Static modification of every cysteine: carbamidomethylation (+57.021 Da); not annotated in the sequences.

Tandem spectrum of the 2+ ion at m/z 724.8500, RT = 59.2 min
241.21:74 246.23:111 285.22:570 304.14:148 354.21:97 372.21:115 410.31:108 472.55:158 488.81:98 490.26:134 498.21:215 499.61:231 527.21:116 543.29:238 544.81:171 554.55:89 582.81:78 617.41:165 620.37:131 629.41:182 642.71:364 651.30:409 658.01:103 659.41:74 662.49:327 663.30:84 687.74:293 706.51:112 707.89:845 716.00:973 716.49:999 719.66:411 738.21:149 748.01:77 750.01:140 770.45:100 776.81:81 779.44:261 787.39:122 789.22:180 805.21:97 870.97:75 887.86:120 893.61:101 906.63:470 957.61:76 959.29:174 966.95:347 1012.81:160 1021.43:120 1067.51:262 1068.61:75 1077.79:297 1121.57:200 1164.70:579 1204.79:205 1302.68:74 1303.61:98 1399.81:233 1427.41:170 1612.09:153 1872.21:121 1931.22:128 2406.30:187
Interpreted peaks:
  246.23 y2
  490.26 y4
  662.49 y6
  906.63 y8
  1077.79 y10
  1164.70 y11
  582.81 y11^2+
  651.30 y12^2+
  285.22 b2
  372.21 b3
  543.29 b5
  787.39 b7
  544.81 b10^2+
  1302.68 b12
  354.21 b3-H2O
  770.45 b7-NH3
  716.00 parent-H2O^2+
  663.30 y6 13C
Putative IDs:
* FHSGNPFTAEDVK	very strong, 99%
PTMs: none | Molecular formula: C65H93N17O21 | Matched intensity: 36% | Backbone bonds with an ion: 9 of 12 | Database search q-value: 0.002 | Protein match: Extracellular solute-binding protein, family 5 (dnl_63590, A0A975BEN9) | Location: 100-112 | Residues the ladder does not order: G4-N5, P6-F7, T8-A9

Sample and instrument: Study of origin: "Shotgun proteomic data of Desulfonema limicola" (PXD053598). The sample was prepared from Desulfonema limicola str. Jadebusen. Enzyme: trypsin. Analysis was carried out on Bruker Daltonics amaZon series. Low-resolution MS/MS; allow 0.5 m/z on fragment masses.